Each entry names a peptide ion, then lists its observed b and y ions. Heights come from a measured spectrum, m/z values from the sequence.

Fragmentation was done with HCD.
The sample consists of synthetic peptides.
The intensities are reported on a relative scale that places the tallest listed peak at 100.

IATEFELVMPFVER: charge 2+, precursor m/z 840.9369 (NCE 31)
175.119 = 16% "y1" / 185.128 = 23% "b2" / 286.176 = 12% "b3" / 304.162 = 6% "y2" / 403.230 = 4% "y3"
415.219 = 7% "b4" / 647.351 = 74% "y5" / 691.330 = 15% "b6" / 778.392 = 100% "y6" / 804.414 = 6% "b7"
877.460 = 88% "y7" / 990.544 = 65% "y8" / 1119.587 = 55% "y9" / 1266.655 = 50% "y10" / 1395.698 = 10% "y11"
1496.745 = 5% "y12" / 1567.782 = 4% "y13"

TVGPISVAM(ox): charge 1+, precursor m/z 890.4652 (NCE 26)
166.053 = 5% "y1" / 237.090 = 16% "y2" / 258.145 = 2% "b3" / 336.159 = 6% "y3" / 355.198 = 5% "b4"
423.191 = 36% "y4" / 468.282 = 23% "b5" / 536.275 = 2% "y5" / 555.314 = 13% "b6" / 633.328 = 30% "y6"
654.382 = 32% "b7" / 690.349 = 100% "y7" / 725.419 = 15% "b8" / 789.417 = 2% "y8"

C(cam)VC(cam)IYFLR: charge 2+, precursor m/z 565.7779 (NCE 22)
175.119 = 4% "y1" / 260.106 = 43% "b2" / 288.203 = 3% "y2" / 420.137 = 17% "b3" / 435.271 = 11% "y3"
436.228 = 7% "y6++" / 533.221 = 9% "b4" / 598.335 = 32% "y4" / 696.284 = 4% "b5" / 711.419 = 19% "y5"
871.449 = 100% "y6" / 970.518 = 3% "y7"

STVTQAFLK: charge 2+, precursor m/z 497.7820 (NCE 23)
147.113 = 9% "y1" / 189.087 = 45% "b2" / 260.197 = 5% "y2" / 288.155 = 5% "b3" / 354.208 = 2% "y6++"
389.203 = 4% "b4" / 403.742 = 22% "y7++" / 407.265 = 5% "y3" / 454.266 = 4% "y8++" / 478.302 = 10% "y4"
517.262 = 1% "b5" / 606.361 = 21% "y5" / 707.409 = 98% "y6" / 735.367 = 2% "b7" / 806.477 = 100% "y7"
848.451 = 2% "b8" / 907.525 = 2% "y8"

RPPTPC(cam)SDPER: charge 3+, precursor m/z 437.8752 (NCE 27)
175.119 = 10% "y1" / 176.111 = 2% "b3++" / 201.111 = 11% "y3++" / 226.634 = 3% "b4++" / 254.161 = 35% "b2"
258.624 = 1% "y4++" / 275.161 = 3% "b5++" / 304.162 = 2% "y2" / 355.176 = 5% "b6++" / 382.156 = 1% "y6++"
398.692 = 2% "b7++" / 401.214 = 100% "y3" / 430.682 = 50% "y7++" / 452.262 = 90% "b4" / 456.206 = 2% "b8++"
516.241 = 13% "y4" / 603.273 = 49% "y5" / 709.345 = 6% "b6" / 763.304 = 26% "y6" / 796.377 = 2% "b7"
860.357 = 29% "y7" / 911.404 = 2% "b8"

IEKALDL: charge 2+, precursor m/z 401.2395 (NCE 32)
132.102 = 97% "y1" / 243.134 = 29% "b2" / 247.129 = 67% "y2" / 278.179 = 2% "b5++" / 335.692 = 5% "b6++"
360.213 = 9% "y3" / 371.229 = 18% "b3" / 431.250 = 9% "y4" / 442.266 = 92% "b4" / 555.350 = 12% "b5"
559.345 = 88% "y5" / 670.377 = 49% "b6" / 688.388 = 100% "y6"

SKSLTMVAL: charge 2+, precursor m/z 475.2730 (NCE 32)
132.102 = 100% "y1" / 203.139 = 73% "y2" / 216.134 = 12% "b2" / 303.166 = 6% "b3" / 416.250 = 7% "b4"
517.298 = 9% "b5" / 648.339 = 50% "b6" / 747.407 = 31% "b7" / 818.444 = 13% "b8"

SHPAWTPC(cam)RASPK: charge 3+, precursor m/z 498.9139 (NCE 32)
147.113 = 4% "y1" / 225.098 = 100% "b2" / 244.166 = 14% "y2" / 322.151 = 1% "b3" / 331.198 = 2% "y3"
393.188 = 2% "b4" / 408.213 = 7% "y7++" / 458.737 = 4% "y8++" / 551.777 = 11% "y9++" / 558.336 = 1% "y5"
579.267 = 2% "b5" / 587.295 = 10% "y10++" / 626.288 = 2% "b11++" / 635.822 = 61% "y11++" / 718.366 = 2% "y6"
815.419 = 44% "y7" / 916.467 = 18% "y8" / 1102.546 = 13% "y9" / 1173.583 = 6% "y10"

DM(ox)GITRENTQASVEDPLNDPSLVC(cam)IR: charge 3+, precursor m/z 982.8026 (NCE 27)
175.119 = 14% "y1" / 263.070 = 9% "b2" / 288.203 = 4% "y2" / 422.739 = 5% "y7++" / 433.175 = 5% "b4"
448.234 = 29% "y3" / 517.732 = 4% "b9++" / 547.302 = 11% "y4" / 581.761 = 5% "b10++" / 617.280 = 11% "b11++"
642.342 = 28% "y11++" / 660.386 = 4% "y5" / 660.796 = 5% "b12++" / 699.856 = 5% "y12++" / 844.471 = 100% "y7"
880.891 = 3% "b16++" / 933.409 = 8% "b8" / 959.498 = 21% "y8" / 1034.457 = 10% "b9" / 1073.541 = 22% "y9"
1129.042 = 4% "y20++" / 1162.516 = 14% "b10" / 1186.625 = 8% "y10" / 1233.553 = 14% "b11" / 1283.678 = 37% "y11"
1320.585 = 7% "b12" / 1398.705 = 14% "y12" / 1419.653 = 6% "b13" / 1527.747 = 11% "y13" / 1548.696 = 9% "b14"
1663.723 = 16% "b15" / 1713.848 = 3% "y15"